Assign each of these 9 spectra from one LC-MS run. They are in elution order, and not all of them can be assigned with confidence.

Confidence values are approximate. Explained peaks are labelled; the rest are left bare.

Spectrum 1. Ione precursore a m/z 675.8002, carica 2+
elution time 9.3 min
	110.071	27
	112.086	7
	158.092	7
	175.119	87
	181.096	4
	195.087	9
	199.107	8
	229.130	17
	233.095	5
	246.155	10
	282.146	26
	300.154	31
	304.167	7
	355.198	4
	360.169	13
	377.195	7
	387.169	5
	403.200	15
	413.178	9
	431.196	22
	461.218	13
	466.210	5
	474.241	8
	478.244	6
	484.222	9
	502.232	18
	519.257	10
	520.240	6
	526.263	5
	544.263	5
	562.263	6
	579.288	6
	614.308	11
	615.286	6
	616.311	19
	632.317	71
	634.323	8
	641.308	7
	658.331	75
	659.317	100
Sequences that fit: no confident match

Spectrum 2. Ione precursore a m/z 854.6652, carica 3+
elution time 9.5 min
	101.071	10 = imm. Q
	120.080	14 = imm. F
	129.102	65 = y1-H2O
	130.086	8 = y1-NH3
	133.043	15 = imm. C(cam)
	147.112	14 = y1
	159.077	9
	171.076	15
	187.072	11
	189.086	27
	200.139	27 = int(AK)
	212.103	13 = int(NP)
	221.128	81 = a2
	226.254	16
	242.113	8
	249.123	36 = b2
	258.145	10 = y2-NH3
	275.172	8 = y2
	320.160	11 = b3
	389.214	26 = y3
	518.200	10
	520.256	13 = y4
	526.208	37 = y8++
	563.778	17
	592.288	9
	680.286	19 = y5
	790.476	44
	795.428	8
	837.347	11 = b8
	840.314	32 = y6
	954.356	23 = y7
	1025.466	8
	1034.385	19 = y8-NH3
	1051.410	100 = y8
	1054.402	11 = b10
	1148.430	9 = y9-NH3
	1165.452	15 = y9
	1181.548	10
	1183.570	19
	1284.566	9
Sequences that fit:
1) TFAKN[Deamidated]GGC[Carbamidomethyl]C[Carbamidomethyl]GGNGNNPNC[Carbamidomethyl]C[Carbamidomethyl]MNQK with an M+1 precursor (85%)
Explained intensity: 74%
Order not shown by the fragments: T1-F2, K4-C8, C9-G10, G11-N14

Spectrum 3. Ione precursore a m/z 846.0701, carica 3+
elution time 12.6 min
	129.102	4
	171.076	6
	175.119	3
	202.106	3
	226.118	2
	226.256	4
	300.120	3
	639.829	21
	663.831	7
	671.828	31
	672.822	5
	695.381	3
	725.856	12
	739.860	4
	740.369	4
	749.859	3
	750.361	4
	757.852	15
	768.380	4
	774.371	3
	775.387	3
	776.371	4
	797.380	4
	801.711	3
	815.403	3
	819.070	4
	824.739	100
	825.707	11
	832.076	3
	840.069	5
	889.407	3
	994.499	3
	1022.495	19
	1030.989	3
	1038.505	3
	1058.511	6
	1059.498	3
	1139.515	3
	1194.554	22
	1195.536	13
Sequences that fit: no reliable match

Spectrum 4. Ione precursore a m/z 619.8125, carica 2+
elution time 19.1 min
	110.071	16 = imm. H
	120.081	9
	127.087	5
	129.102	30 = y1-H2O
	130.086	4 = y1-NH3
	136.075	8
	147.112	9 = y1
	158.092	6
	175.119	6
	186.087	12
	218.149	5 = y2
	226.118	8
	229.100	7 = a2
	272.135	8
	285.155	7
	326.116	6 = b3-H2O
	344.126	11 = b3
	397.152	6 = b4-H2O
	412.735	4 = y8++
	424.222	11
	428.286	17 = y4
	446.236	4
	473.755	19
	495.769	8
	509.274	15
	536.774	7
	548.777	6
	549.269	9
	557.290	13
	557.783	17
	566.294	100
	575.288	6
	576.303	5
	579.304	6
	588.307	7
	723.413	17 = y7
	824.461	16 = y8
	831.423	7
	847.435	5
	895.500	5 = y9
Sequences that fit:
1) C[Pyro-carbamidomethyl]LSATGTHPLAK (70%)

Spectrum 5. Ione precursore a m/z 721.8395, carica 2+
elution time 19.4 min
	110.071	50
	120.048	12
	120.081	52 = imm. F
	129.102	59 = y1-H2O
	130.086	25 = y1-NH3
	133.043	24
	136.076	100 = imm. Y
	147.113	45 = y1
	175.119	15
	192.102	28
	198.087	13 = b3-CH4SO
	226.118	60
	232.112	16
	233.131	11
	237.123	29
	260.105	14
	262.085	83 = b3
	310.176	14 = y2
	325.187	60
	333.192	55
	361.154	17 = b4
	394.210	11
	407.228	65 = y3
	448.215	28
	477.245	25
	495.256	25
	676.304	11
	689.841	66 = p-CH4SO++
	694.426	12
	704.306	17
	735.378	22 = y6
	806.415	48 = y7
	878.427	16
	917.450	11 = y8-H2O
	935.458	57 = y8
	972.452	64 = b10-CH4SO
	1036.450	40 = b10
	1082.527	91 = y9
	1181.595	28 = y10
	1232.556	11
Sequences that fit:
1) GGM[Oxidation]VFEAGRDPYK (99%)
Precursor error: -1.1 ppm
Explained intensity: 63%
Order not shown by the fragments: G1-M3, G8-D10

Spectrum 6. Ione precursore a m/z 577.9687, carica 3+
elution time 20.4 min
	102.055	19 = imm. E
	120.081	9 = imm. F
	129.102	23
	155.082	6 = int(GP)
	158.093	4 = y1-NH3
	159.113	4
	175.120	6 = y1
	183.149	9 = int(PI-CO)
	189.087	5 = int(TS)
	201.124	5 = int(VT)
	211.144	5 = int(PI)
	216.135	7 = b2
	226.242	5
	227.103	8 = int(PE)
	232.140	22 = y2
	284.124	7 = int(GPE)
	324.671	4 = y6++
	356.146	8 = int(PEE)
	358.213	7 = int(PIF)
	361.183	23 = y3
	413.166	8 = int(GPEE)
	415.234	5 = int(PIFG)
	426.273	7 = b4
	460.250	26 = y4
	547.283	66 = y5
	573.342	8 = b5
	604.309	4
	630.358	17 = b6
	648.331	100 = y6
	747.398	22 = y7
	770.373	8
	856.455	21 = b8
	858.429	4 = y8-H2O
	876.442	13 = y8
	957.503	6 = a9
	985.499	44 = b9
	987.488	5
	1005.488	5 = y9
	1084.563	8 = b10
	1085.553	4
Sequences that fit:
1) KSPIFGPEEVTSVEGR (99%)
Precursor error: +0.2 ppm
Explained intensity: 90%
Order not shown by the fragments: K1-S2, P3-I4

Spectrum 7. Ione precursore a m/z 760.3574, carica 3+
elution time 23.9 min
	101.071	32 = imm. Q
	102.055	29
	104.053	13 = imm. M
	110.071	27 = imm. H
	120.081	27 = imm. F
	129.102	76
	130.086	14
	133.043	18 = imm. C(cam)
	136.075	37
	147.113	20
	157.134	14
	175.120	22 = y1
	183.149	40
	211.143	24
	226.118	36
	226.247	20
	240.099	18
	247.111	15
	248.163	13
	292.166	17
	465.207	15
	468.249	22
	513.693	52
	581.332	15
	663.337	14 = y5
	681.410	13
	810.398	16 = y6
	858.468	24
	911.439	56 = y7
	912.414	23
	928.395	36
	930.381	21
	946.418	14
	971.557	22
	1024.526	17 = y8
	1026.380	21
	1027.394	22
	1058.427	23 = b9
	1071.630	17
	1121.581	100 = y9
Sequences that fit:
1) MNC[Carbamidomethyl]HNSSVQVPITFC[Carbamidomethyl]NLTR with an M+1 precursor (90%)
Explained intensity: 35%
Order not shown by the fragments: M1-Q9, C15-T18

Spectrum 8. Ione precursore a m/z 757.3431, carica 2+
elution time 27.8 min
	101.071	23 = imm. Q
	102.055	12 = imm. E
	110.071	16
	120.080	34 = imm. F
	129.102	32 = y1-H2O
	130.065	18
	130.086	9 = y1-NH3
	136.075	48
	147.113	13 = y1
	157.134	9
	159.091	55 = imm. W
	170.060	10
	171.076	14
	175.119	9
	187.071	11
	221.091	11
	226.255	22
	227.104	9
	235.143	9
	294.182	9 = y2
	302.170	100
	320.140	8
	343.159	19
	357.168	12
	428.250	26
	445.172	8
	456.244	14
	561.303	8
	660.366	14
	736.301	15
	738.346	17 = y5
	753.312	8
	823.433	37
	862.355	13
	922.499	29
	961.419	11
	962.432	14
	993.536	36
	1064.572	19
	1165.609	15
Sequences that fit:
1) WC[Carbamidomethyl]TISQPEW[Dioxidation]FK (40%)

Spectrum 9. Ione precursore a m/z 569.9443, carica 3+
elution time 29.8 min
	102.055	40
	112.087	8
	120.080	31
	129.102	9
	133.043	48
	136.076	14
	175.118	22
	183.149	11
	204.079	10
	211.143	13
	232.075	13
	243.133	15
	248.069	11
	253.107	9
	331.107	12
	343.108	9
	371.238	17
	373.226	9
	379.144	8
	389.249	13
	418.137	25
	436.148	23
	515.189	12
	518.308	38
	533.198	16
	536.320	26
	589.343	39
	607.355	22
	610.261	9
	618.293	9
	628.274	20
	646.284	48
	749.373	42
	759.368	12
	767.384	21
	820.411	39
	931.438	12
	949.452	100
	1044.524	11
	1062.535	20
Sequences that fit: no peptide assigned

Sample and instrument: The proteins underwent trypsin digestion. The data come from Orbitrap Exploris 480.